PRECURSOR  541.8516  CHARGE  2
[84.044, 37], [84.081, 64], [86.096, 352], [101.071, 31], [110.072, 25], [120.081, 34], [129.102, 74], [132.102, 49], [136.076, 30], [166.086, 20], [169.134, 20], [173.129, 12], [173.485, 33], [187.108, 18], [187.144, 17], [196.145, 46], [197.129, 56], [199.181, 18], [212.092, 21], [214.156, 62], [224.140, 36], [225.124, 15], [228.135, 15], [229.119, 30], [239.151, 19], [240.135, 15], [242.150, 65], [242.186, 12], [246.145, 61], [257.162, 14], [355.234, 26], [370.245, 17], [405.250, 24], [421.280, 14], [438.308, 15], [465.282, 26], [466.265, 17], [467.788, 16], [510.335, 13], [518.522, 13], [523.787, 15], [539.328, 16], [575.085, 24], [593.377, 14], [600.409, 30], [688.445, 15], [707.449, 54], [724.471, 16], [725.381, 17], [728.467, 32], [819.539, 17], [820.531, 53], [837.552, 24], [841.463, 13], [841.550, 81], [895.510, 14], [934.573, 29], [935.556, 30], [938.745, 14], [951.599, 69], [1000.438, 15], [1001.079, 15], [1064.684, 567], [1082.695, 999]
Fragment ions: 132.102 y1 +I, 246.145 y2 +N, 600.409 y5 +KII, 728.467 y6 +Q, 841.550 y7 +I, 421.280 y7++, 242.150 b2 +QL, 355.234 b3 +I, 724.471 b6 +QKI, 837.552 b7 +I, 951.599 b8 +N, 228.135 y2-H2O, 229.119 y2-NH3, 224.140 b2-H2O, 225.124 b2-NH3, 465.282 b4-H2O, 466.265 b4-NH3, 593.377 b5-H2O, 707.449 b6-NH3, 819.539 b7-H2O, 820.531 b7-NH3, 934.573 b8-NH3, 467.788 b8-NH3++, 101.071 a1, 214.156 a2, 1082.695 p, 370.245 internal IQK, 84.044 immonium Q-NH3, 84.081 immonium K-NH3, 86.096 immonium L/I
Likeliest peptide: QLIQKIINI
How sure: almost certain
Formula: C50H91N13O13; Calculated monoisotopic mass: 1081.6859 Da; Precursor error: +2.5 ppm; Share of listed intensity explained: 64%; Cleavages seen: 6 of 8; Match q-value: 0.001; Species: Homo sapiens

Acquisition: The sample comes from Homo sapiens. Sample conditions: run type: fraction series; strain: SK-N-MC expressing HLA-A*02:01; material: cells; health: Ewing sarcoma; treatment: untreated; extract: HLA class I peptides (bb7.2 immunoprecipitation); fraction: 9. The peptides were measured without protease digestion. Run on Orbitrap Fusion.